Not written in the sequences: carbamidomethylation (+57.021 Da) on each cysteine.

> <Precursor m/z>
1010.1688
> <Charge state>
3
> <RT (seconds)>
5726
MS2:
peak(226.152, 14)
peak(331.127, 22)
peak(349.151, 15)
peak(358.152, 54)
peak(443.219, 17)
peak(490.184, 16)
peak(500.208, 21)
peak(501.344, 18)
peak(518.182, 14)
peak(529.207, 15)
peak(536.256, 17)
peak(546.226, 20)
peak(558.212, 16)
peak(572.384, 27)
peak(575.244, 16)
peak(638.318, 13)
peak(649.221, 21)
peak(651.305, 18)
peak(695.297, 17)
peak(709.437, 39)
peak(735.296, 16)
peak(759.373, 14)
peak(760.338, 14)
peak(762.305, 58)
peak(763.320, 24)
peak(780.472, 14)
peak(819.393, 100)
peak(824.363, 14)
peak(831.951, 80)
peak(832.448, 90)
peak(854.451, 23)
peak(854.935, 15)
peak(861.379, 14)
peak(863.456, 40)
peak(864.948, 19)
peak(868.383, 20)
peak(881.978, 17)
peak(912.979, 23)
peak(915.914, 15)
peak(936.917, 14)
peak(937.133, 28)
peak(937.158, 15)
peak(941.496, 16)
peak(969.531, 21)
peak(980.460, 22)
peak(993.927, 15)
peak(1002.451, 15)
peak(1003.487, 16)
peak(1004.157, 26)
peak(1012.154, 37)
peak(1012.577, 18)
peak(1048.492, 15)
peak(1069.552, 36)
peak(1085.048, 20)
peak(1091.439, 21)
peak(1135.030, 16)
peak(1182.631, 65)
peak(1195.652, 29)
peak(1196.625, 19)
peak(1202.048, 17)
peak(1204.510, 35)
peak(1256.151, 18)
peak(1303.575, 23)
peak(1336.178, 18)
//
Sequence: GYHCMIVDDLVQSGGTIIECAHALLQK
ID confidence: 99%
Other possibilities: none
Molecular formula: C130H210N36O41S3
Calculated mass: 3027.4616 Da
Matched intensity: 42%
Backbone bonds with an ion: 14 of 26
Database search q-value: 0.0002
Neutral mass: 3027.485 Da
Ions assigned: 358.152 b3, 501.344 y4, 518.182 b4, 546.226 b9^2+, 572.384 y5, 649.221 b5, 709.437 y6, 762.305 b6, 780.472 y7, 854.451 y16-18^2+, 854.935 y16-17^2+, 861.379 b7, 863.456 y16^2+, 912.979 y17^2+, 969.531 y18^2+, 980.460 b18^2+, 1004.157 p-18^3+, 1069.552 y9, 1091.439 b9, 1182.631 y10, 1204.510 b10, 1256.151 y23^2+, 1303.575 b11, 1336.178 y24^2+

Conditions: Derived from Adineta vaga. Recorded for this sample: material: whole animal soluble protein extract. Protease for the digest: trypsin. Note that the instrument was timsTOF Pro.